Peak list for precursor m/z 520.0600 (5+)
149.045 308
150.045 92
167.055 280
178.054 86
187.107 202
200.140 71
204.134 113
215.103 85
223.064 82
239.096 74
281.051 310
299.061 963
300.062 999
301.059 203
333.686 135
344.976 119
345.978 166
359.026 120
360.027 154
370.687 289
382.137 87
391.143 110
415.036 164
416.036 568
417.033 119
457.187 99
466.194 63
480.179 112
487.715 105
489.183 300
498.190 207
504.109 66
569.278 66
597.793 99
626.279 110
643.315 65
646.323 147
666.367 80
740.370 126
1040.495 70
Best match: NLAPHHASPDPPAPPASASDPHREK
Assignment confidence: 60%
Alternative assignments: none close
Neutral mass: 2595.264 Da
Identified fragments:
  646.323 y12++
  333.686 y5++
  597.793 y11++
  666.367 y5
  200.140 a2
  1040.495 b10
  569.278 b11++

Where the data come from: enzyme=trypsin. Method used for fragmentation: HCD.